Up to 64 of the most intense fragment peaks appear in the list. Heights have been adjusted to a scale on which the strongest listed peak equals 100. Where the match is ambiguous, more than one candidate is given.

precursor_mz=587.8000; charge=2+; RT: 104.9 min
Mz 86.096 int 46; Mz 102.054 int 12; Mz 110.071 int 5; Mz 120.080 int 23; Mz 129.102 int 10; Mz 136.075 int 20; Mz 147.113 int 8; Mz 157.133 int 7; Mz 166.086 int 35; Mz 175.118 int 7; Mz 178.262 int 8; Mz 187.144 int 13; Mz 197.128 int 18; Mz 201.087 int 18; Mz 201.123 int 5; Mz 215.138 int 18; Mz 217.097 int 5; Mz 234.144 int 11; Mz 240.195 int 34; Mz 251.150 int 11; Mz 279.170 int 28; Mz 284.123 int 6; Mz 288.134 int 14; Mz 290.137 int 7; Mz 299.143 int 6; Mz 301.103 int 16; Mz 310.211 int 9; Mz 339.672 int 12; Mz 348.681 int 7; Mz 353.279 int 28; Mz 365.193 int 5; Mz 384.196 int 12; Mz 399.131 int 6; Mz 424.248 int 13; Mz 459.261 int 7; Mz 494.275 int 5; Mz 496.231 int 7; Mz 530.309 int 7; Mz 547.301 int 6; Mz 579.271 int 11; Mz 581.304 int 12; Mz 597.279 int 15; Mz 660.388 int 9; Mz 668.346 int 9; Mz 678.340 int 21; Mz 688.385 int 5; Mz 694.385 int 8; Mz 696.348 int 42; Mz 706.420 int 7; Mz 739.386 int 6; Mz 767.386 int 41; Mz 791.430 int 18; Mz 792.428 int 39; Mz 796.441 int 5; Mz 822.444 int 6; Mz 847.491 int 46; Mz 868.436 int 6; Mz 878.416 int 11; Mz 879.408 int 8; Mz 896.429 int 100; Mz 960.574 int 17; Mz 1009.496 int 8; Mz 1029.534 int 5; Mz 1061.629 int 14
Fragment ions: 166.086 -> y1+ +F, 279.170 -> y2+ +L, 251.150 -> b2+ +HL, 365.193 -> b3+ +N, 496.231 -> b4+ +M, 597.279 -> b5+ +T, 299.143 -> b5++, 696.348 -> b6+ +V, 348.681 -> b6++, 767.386 -> b7+ +A, 384.196 -> b7++, 896.429 -> b8+ +E, 579.271 -> b5-H2O+, 290.137 -> b5-H2O++, 678.340 -> b6-H2O+, 339.672 -> b6-H2O++, 878.416 -> b8-H2O+, 879.408 -> b8-NH3+, 739.386 -> a7+, 868.436 -> a8+, 201.087 -> internal AE, 201.123 -> internal TV, 86.096 -> imm. L/I, 102.054 -> imm. E, 110.071 -> imm. H, 120.080 -> imm. F
Candidates, best first: {"HLNMTVAELF": "near certain"}
Formula: C53H83N13O15S; Calculated mass: 1173.5852 Da; Precursor mass error: +0.2 ppm; Matched intensity: 51%; Bonds covered: 8 of 9

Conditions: Recorded for this sample: organism: Saccharomyces cerevisiae. The digesting enzyme was trypsin. MS2 fragmentation method: HCD.